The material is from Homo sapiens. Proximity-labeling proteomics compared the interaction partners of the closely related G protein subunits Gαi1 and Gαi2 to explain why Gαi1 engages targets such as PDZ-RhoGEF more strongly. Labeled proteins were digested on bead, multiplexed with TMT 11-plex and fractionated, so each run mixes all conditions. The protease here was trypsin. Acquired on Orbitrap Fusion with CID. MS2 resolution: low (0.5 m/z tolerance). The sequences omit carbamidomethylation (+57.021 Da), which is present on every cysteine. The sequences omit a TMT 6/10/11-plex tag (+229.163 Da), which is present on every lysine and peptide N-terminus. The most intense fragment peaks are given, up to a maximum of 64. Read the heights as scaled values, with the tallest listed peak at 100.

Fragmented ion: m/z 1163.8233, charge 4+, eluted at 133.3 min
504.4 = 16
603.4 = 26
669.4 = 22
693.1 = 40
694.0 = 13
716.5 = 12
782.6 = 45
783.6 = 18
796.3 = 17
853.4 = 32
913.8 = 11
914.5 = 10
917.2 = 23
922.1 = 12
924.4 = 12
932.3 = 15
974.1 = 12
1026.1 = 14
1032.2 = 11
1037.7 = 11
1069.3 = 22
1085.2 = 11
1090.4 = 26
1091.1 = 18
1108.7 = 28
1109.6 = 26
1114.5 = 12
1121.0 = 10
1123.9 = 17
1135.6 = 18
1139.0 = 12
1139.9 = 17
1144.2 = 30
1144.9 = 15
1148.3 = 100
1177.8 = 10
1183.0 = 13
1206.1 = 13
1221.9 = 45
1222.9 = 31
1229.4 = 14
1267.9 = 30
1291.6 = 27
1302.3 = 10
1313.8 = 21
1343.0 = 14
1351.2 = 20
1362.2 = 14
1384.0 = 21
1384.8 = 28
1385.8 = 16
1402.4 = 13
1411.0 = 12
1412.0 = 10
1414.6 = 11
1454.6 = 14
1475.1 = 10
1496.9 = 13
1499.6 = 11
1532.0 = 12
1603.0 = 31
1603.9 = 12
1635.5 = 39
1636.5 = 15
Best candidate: LGGIVLPNDGQCHLENNM[Oxidation]YTMSHYYDYPSIAHLVQK
ID confidence: 60%
Next best: LGGIVLPNDGQCHLENNMYTM[Oxidation]SHYYDYPSIAHLVQK - 35%
These differ only in where the modification sits.
Taxon: Homo sapiens; Measured neutral mass: 4651.264 Da
Peak labels (best match): y2 at 504.4 | y3 at 603.4 | b5 at 669.4 | y10 2+ at 693.1 | y4 at 716.5 | b6 at 782.6 | b6 iso1 at 783.6 | y5 at 853.4 | y13 2+ at 913.8 | b15 2+ at 917.2 | b16 2+ at 974.1 | y7 at 1037.7 | y16 2+ at 1091.1 | b9 at 1108.7 | b29 3+ at 1206.1 | y9 at 1221.9 | y9 iso1 at 1222.9 | b21 2+ at 1302.3 | b34 3+ at 1384.0 | y10 at 1384.8 | y10 iso1 at 1385.8 | y21 2+ at 1411.0 | b23 2+ at 1414.6 | y22 2+ at 1475.1 | y23 2+ at 1532.0